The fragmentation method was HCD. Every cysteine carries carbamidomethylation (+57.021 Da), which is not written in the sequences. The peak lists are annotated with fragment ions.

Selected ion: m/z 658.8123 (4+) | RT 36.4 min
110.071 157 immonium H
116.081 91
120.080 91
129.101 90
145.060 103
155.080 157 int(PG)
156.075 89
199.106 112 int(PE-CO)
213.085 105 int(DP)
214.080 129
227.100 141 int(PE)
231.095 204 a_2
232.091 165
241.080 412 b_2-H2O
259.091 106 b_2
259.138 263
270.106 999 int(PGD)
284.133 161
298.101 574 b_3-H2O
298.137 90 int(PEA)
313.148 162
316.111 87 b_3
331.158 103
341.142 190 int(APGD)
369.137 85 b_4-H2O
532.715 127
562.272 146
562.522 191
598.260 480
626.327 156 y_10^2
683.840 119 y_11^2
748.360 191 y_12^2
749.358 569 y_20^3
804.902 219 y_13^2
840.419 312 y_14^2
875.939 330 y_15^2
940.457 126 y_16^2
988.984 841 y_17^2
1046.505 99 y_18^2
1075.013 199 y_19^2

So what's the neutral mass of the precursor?
2631.220 Da, from (m/z − 1.00728) × 4.

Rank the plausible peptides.
EEGAPGDPEAALEDNLARIRENHE
ID confidence: 0.99

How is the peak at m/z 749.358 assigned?
The signal at m/z 749.358 corresponds to y_20^3, namely the last 20 residues (PGDPEAALEDNLARIRENHE), charge 3+.